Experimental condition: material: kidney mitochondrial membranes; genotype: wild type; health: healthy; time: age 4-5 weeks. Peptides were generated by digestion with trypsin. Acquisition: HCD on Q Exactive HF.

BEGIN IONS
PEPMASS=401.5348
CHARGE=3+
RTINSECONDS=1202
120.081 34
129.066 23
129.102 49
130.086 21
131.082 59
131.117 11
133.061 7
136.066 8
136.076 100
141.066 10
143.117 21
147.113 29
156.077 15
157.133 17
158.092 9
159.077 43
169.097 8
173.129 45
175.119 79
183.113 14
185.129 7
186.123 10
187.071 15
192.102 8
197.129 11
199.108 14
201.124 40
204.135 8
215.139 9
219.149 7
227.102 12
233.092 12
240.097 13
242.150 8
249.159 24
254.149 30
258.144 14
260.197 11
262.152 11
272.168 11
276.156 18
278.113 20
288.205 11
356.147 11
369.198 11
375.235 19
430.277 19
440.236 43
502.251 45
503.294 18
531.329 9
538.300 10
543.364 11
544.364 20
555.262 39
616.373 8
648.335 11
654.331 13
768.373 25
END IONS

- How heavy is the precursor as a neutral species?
  1201.583 Da, where the mass equals 3 times (m/z − 1.00728).

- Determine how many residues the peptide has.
  Its length is 11 residues.

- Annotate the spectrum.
  m/z 131.082: a2
m/z 136.076: Y immonium
m/z 141.066: b2-18
m/z 158.092: y1-17
m/z 159.077: b2
m/z 175.119: y1
m/z 254.149: b3-18
m/z 369.198: y3
m/z 440.236: y4
m/z 555.262: y5
m/z 648.335: b6
m/z 654.331: y6
m/z 768.373: y7

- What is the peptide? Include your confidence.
  1) SALYNVDAGHR (prob. 99%)